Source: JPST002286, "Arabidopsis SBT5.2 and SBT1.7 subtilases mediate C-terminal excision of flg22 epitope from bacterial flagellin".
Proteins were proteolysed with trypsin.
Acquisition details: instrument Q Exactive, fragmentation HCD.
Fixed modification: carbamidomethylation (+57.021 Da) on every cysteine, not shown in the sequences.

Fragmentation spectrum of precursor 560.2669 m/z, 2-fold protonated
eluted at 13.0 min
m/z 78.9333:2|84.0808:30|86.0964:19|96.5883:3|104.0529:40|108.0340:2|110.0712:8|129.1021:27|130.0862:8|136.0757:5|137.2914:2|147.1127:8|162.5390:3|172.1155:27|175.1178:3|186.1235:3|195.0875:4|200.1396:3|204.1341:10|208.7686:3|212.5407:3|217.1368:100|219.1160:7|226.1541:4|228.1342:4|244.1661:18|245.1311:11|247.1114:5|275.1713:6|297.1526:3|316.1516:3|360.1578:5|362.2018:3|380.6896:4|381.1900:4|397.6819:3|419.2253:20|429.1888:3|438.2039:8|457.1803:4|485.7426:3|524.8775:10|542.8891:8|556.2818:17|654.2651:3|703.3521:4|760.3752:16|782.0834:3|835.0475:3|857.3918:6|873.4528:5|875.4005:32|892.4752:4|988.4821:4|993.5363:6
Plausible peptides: {"MIN(+0.98)GFHGSAGK": 0.99}
PTMs: deamidation on N3
Molecular formula: C48H74N14O15S
Theoretical neutral mass: 1118.5179 Da
Precursor error: +1.2 ppm
Bonds covered: 10 of 10
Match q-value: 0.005
Peaks accounted for:
m/z 78.9333:2 = ?|84.0808:30 = immonium K-NH3|86.0964:19 = immonium L/I|96.5883:3 = ?|104.0529:40 = immonium M|108.0340:2 = ?|110.0712:8 = immonium H|129.1021:27 = y(1)-H2O+|130.0862:8 = y(1)-NH3+|136.0757:5 = ?|137.2914:2 = ?|147.1127:8 = y(1)+|162.5390:3 = ?|172.1155:27 = ?|175.1178:3 = ?|186.1235:3 = y(2)-H2O+|195.0875:4 = int(HG)|200.1396:3 = ?|204.1341:10 = y(2)+|208.7686:3 = ?|212.5407:3 = ?|217.1368:100 = a(2)+|219.1160:7 = ?|226.1541:4 = ?|228.1342:4 = ?|244.1661:18 = ?|245.1311:11 = b(2)+|247.1114:5 = ?|275.1713:6 = y(3)+|297.1526:3 = ?|316.1516:3 = ?|360.1578:5 = b(3)+|362.2018:3 = y(4)+|380.6896:4 = y(8)++|381.1900:4 = ?|397.6819:3 = ?|419.2253:20 = y(5)+|429.1888:3 = int(FHGS)|438.2039:8 = y(9)++|457.1803:4 = int(N(+0.98)GFH)|485.7426:3 = y(10)-H2O++|524.8775:10 = ?|542.8891:8 = ?|556.2818:17 = y(6)+|654.2651:3 = ?|703.3521:4 = y(7)+|760.3752:16 = y(8)+|782.0834:3 = ?|835.0475:3 = ?|857.3918:6 = y(9)-H2O+|873.4528:5 = ?|875.4005:32 = y(9)+|892.4752:4 = ?|988.4821:4 = y(10)+|993.5363:6 = ?